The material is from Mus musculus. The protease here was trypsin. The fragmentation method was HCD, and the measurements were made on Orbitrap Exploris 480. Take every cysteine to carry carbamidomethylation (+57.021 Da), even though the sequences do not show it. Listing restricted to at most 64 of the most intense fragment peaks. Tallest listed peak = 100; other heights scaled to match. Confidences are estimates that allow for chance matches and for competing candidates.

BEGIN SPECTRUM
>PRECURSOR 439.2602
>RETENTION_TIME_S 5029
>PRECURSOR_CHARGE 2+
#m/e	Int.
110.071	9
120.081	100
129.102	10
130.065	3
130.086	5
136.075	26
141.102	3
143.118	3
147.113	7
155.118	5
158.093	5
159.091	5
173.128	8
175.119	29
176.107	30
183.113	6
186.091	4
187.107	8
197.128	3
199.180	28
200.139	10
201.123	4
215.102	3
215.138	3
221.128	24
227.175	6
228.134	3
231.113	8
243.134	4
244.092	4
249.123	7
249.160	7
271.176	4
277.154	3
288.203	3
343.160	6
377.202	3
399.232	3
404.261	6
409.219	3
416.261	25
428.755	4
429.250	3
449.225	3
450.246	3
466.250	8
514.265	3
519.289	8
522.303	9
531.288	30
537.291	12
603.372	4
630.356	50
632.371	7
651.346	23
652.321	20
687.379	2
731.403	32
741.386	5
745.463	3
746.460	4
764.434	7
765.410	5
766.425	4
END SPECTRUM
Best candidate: ILELYAR, 70% or LLELYAR, 30%
Measured neutral mass: 876.506 Da
Fragment annotation, taking the likeliest candidate: y1 175.119, a2 199.180, immonium Y 136.075, y5 651.346, y4 522.303, y6 764.434, b5 632.371, b2 227.175, y1-NH3 158.093, y3 409.219